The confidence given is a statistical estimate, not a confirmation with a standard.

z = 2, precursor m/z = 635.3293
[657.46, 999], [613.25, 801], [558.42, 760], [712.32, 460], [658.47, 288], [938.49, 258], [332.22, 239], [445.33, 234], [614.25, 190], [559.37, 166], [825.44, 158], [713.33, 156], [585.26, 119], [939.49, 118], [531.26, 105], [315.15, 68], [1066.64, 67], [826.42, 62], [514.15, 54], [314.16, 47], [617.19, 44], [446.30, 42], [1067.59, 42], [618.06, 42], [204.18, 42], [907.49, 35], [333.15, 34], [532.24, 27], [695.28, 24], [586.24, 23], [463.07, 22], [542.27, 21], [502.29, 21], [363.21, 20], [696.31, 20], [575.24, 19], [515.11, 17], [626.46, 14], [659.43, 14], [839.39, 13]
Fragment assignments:
- 204.18: y2
- 332.22: y3
- 445.33: y4
- 558.42: y5
- 657.46: y6
- 907.49: y8
- 363.21: b3
- 514.15: b4
- 613.25: b5
- 712.32: b6
- 825.44: b7
- 938.49: b8
- 1066.64: b9
- 314.16: y3-18
- 315.15: y3-17
- 695.28: b6-17
- 585.26: a5
- 446.30: y4 isotope
- 515.11: b4 isotope
- 559.37: y5 isotope
- 614.25: b5 isotope
- 658.47: y6 isotope
- 713.33: b6 isotope
- 826.42: b7 isotope
- 939.49: b8 isotope
- 1067.59: b9 isotope
Assignment: AYQC[+47.9847]VVLLQGK
Probability correct: 0.90
Molecular formula: C55H92N14O18S
Calculated mass: 1268.6435 Da
Explained intensity: 93%
Bond coverage: 7 of 10
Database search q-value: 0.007
Protein: Arginine--tRNA ligase, cytoplasmic (RARS1, P54136)
Residues: 290-300
Species: Homo sapiens
Neutral mass: 1268.644 Da

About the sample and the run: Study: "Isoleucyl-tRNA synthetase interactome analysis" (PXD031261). Organism of origin: Homo sapiens. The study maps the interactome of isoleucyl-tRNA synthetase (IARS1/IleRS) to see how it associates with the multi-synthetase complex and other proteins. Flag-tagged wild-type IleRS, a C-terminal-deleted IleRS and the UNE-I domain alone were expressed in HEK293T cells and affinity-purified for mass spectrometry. Digested with trypsin. Instrument: Orbitrap Fusion Lumos; fragmentation: CID. Expect fragment mass errors of up to 0.5 m/z.